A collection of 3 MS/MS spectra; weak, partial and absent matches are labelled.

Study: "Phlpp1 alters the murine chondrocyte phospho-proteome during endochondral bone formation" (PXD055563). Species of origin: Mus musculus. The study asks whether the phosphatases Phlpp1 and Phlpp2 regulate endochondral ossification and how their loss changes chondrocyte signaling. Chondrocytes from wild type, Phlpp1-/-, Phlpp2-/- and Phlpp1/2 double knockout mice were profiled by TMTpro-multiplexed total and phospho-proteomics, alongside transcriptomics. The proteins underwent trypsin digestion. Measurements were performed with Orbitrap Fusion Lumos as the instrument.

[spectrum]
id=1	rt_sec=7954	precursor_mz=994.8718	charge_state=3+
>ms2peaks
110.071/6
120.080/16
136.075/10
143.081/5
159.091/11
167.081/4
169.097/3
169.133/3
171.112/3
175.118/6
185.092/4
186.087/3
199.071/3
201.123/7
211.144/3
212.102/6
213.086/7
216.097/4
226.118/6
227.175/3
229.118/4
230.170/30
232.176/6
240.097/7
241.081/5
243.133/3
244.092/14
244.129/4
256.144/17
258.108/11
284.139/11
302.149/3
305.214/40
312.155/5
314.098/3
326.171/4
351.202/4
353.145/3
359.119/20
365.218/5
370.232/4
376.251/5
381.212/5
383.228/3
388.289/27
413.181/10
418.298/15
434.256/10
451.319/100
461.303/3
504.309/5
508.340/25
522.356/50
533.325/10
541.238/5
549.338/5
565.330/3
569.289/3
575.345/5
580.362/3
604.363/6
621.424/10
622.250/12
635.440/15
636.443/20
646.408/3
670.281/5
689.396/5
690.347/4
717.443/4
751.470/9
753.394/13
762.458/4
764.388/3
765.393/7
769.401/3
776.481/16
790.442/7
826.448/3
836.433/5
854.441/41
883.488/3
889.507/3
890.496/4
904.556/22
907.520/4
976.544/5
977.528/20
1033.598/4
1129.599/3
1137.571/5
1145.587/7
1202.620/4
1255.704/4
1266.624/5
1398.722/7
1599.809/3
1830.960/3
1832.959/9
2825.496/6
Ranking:
- [+304.2071]-LMGM[+15.9949]TPWEQELSLLEPWIGK[+304.2071] (medium)
- [+304.2071]-LM[+15.9949]GMTPWEQELSLLEPWIGK[+304.2071] (very low)
These differ only in where the modification sits.
Peak annotations, taking the likeliest candidate:
159.091 Imm-W
305.214 tag ion
413.181 int(PWE)
418.298 b1+
451.319 y1+
508.340 y2+
541.238 int(PWEQ)
549.338 b2+
565.330 y7-NH3++
621.424 y3+
670.281 int(PWEQE)
689.396 b4-CH4SO+
753.394 b4+
790.442 b5-CH4SO+
826.448 a5+
836.433 b5-H2O+
854.441 b5+
904.556 y5+
1033.598 y6+
1137.571 b7+
1202.620 b8-CH4SO+
1266.624 b8+

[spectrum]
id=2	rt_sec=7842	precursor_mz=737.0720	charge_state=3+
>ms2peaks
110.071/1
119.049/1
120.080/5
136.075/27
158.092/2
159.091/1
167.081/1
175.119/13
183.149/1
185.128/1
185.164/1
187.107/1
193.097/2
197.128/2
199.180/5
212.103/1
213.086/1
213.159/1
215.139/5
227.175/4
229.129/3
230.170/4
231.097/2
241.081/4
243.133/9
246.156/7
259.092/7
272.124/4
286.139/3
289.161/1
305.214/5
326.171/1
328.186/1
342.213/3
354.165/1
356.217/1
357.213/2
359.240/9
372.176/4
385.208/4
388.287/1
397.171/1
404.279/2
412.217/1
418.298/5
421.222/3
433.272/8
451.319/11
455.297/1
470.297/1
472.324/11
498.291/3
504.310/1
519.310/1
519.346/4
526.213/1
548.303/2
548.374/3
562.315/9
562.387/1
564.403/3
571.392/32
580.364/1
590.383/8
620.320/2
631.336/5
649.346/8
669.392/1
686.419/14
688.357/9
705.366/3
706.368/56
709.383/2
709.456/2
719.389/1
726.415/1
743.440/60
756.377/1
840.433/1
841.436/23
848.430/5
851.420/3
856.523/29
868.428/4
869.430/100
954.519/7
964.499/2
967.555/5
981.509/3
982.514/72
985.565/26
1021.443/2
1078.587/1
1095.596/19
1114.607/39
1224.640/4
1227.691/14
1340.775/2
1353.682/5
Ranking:
- [+304.2071]-QESGYLIEEIGDVLLAR (high)
Peak annotations:
136.075 Imm-Y
158.092 y1-NH3+
175.119 y1+
185.128 int(LA)
185.164 int(VL-CO)
199.180 int(LI-CO)
213.159 int(VL)
215.139 int(IE-CO)
227.175 int(LI)
229.129 y2-NH3+
231.097 int(EE-CO)
241.081 int(EE-H2O)
243.133 int(IE)
246.156 y2+
259.092 int(EE)
272.124 int(GDV)
286.139 int(IGD)
305.214 tag ion
328.186 int(DVL)
342.213 y3-NH3+
354.165 int(IEE-H2O)
356.217 int(LIE)
359.240 y3+
372.176 int(IEE)
385.208 int(IGDV)
433.272 b1+
455.297 y4-NH3+
472.324 y4+
562.315 b2+
571.392 y5+
631.336 b3-H2O+
649.346 b3+
669.392 y6-NH3+
686.419 y6+
688.357 b4-H2O+
706.368 b4+
726.415 y7-NH3+
743.440 y7+
841.436 a5+
851.420 b5-H2O+
856.523 y8+
869.430 b5+
954.519 a6+
964.499 b6-H2O+
967.555 y9-H2O+
982.514 b6+
985.565 y9+
1095.596 b7+
1114.607 y10+
1224.640 b8+
1227.691 y11+
1340.775 y12+
1353.682 b9+

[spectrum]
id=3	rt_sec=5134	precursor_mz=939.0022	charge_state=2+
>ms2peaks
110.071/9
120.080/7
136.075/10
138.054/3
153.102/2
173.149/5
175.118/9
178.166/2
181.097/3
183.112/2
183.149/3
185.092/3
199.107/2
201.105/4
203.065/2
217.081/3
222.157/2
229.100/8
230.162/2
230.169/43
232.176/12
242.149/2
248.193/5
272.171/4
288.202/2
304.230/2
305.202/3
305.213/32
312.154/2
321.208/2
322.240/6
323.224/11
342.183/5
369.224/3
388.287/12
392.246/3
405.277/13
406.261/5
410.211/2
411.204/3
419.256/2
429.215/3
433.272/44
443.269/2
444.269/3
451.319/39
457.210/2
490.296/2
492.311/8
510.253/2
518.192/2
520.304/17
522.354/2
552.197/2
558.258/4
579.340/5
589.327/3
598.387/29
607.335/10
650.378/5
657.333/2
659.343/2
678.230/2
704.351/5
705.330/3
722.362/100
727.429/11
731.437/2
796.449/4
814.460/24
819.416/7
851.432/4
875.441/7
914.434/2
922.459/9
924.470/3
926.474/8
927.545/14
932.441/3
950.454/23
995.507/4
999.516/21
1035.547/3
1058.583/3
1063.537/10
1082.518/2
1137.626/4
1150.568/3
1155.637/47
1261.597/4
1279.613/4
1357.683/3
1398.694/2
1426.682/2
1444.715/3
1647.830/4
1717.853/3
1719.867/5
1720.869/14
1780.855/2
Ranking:
- [+304.2071]-QSSDPMLSEFK[+304.2071] (high)
Peak annotations:
120.080 Imm-F
201.105 int(PM-CO)
203.065 int(SD)
217.081 int(SE)
229.100 int(PM)
305.213 tag ion
342.183 int(PML)
405.277 a1+
429.215 int(PMLS)
433.272 b1+
451.319 y1+
457.210 int(DPML)
492.311 a2+
520.304 b2+
558.258 int(PMLSE)
579.340 a3+
589.327 b3-H2O+
598.387 y2+
607.335 b3+
704.351 b4-H2O+
705.330 b4-NH3+
722.362 b4+
727.429 y3+
796.449 y4-H2O+
814.460 y4+
819.416 b5+
922.459 a6+
927.545 y5+
932.441 b6-H2O+
950.454 b6+
1035.547 a7+
1058.583 y6+
1063.537 b7+
1137.626 y7-H2O+
1150.568 b8+
1155.637 y7+
1261.597 b9-H2O+
1279.613 b9+
1398.694 a10+
1426.682 b10+
1444.715 y10+